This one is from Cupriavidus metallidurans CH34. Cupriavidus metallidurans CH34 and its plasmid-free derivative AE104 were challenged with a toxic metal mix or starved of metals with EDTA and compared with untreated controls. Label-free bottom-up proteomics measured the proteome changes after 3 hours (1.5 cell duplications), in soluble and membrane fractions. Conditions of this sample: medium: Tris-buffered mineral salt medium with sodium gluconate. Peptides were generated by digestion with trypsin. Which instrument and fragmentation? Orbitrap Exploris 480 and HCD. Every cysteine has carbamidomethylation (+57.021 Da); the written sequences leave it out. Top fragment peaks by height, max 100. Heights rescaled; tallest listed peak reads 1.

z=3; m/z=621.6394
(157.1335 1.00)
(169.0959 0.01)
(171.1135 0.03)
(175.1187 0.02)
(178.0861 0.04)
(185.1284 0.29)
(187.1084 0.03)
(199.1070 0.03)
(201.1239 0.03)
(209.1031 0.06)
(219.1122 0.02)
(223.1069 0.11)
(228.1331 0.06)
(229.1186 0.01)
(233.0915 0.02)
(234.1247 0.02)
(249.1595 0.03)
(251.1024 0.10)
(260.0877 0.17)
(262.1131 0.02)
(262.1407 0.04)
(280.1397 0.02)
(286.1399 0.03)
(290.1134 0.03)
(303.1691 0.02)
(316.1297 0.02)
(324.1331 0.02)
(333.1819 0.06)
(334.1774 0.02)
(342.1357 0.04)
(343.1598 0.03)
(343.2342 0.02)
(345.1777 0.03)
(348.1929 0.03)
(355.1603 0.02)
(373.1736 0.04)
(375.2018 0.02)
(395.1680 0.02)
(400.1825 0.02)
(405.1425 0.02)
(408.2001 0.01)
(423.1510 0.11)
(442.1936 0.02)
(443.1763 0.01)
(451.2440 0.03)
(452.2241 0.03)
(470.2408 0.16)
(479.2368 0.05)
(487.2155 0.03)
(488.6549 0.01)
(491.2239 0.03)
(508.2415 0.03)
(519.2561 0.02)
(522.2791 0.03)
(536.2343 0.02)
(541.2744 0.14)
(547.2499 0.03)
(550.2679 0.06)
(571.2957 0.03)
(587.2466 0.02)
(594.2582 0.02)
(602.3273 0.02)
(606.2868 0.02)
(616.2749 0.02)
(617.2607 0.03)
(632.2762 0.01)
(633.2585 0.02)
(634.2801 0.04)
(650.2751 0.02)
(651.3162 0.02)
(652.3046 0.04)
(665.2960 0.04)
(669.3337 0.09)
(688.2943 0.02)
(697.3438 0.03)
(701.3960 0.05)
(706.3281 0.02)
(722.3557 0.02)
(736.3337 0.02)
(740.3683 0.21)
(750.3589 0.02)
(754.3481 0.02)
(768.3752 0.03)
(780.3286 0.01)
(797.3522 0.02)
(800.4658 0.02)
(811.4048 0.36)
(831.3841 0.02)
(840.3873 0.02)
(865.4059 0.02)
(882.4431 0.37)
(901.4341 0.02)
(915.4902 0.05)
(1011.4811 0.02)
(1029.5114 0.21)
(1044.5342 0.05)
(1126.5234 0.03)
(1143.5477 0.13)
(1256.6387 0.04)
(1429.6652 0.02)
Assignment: AIYSGDLNFAAAQAHADK
Assignment confidence: secure
Modified residues: none; Theoretical neutral mass: 1861.8959 Da; Intensity explained: 74%; Bonds covered: 13 of 17; From protein: 1-(5-phosphoribosyl)-5-[(5-phosphoribosylamino)methylideneamino] imidazole-4-carboxamide isomerase (hisA, Q1LIB1); Residues: 226-243; Neutral mass: 1861.896 Da; Order taken from the database: A1-I2, S4-D6, D17-K18
Peak assignments: {"y2 +DK": 262.14, "y3 +A": 333.18, "y4 +H": 470.24, "y5 +A": 541.27, "y6 +Q": 669.33, "y7 +A": 740.37, "y8 +A": 811.40, "y9 +A": 882.44, "y10 +F": 1029.51, "y11 +N": 1143.55, "y12 +L": 1256.64, "b2 +AI": 185.13, "b3 +Y": 348.19, "y4-H2O": 452.22, "y6-H2O": 651.32, "y6-NH3": 652.30, "y7-H2O": 722.36, "y9-NH3": 865.41, "y11-NH3": 1126.52, "y14-NH3++": 706.33, "y16-NH3++": 831.38, "a2": 157.13, "DL-CO internal": 201.12, "AH internal": 209.10, "FA internal": 219.11, "YS-CO internal": 223.11, "LN internal": 228.13, "DL internal": 229.12, "YS-H2O internal": 233.09, "YS internal": 251.10, "SGD internal": 260.09, "AHA internal": 280.14, "GDL internal": 286.14, "HAD internal": 324.13, "DLN internal": 343.16, "SGDL internal": 373.17, "LNF internal": 375.20, "AHAD internal": 395.17, "GDLN internal": 400.18, "AQAH internal": 408.20, "YSGD internal": 423.15}
Likely also present: TPEDVVNELAR [z=2] - y1 175.12, b2 199.11, b4 443.18, y5 602.33, y6 701.40, y7 800.47, y8 915.49, y9 1044.53